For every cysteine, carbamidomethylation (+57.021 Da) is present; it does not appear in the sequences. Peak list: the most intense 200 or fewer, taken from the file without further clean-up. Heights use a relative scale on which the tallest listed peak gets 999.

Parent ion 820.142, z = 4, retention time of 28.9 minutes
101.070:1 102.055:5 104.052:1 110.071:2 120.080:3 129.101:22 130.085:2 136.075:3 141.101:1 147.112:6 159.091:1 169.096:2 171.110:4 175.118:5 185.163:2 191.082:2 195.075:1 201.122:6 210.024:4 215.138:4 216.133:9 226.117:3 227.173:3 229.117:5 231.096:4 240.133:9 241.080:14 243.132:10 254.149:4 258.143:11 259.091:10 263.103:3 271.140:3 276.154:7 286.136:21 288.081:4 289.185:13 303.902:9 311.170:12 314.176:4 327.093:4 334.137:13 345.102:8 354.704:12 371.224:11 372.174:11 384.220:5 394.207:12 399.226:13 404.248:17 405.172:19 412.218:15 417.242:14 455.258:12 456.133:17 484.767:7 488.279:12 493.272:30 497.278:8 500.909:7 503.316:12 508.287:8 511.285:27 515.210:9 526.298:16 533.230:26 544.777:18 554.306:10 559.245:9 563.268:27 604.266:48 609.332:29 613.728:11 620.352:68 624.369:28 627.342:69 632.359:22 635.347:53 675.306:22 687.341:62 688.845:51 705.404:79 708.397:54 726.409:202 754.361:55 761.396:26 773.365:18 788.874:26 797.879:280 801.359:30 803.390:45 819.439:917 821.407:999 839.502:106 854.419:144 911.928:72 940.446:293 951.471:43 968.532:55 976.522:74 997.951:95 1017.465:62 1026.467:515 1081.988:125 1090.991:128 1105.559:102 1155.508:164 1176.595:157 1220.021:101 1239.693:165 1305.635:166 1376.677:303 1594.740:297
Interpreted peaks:
147.112 y1 +K
276.154 y2 +E
404.248 y3 +K
503.316 y4 +V
632.359 y5 +E
761.396 y6 +E
976.522 y8 +SK
1105.559 y9 +E
1176.595 y10 +A
1305.635 y11 +E
1376.677 y12 +A
688.845 y12++
754.361 y13++ +M
1594.740 y14 +S
797.879 y14++
854.419 y15++ +I
911.928 y16++ +D
940.446 y17++ +G
997.951 y18++ +D
1026.467 y19++ +G
1090.991 y20++ +E
1155.508 y21++ +E
1220.021 y22++ +E
216.133 b2 +SK
384.220 b4 +PA
455.258 b5 +A
526.298 b6 +A
627.342 b7 +T
314.176 b7++
726.409 b8 +V
839.502 b9 +I
968.532 b10 +E
484.767 b10++
129.101 y1-H2O
130.085 y1-NH3
258.143 y2-H2O
544.777 y9-NH3++
788.874 y14-H2O++
1017.465 y19-H2O++
1081.988 y20-H2O++
508.287 b6-H2O
609.332 b7-H2O
708.397 b8-H2O
354.704 b8-H2O++
141.101 internal PA-CO
169.096 internal PA
201.122 internal TV
215.138 internal IE-CO
229.117 internal DI
231.096 internal EE-CO
240.133 internal PAA
241.080 internal EE-H2O
243.132 internal IE
259.091 internal EE
286.136 internal GDI
288.081 internal DGD
311.170 internal PAAA
345.102 internal GDGD
372.174 internal IEE
412.218 internal PAAAT
511.285 internal PAAATV
102.055 immonium E
104.052 immonium M
Peptide call: SKPAAATVIEEEGDGDISMAEAESKEEVKEK
ID confidence: 99%
Modified residues: none
Chemical formula: C136H225N35O56S
Theoretical neutral mass: 3276.5555 Da
Cleavages seen: 27 of 30
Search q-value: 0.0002
Protein: STI1 domain-containing protein (PPAR00522_LOCUS22116, A0A7S0VN33)
Location: 212-242
Order not shown by the fragments: S1-K2, P3-A4, S24-K25

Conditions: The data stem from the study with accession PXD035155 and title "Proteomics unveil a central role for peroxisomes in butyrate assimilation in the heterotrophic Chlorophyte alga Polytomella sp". Organism(s): Polytomella sp. SAG 198.80. Sample conditions: strain: SAG 198.80; material: cells; medium: HAP medium with acetate (1 gC/L); time: exponential growth phase. The proteins underwent trypsin digestion. The spectra were recorded on Q Exactive HF.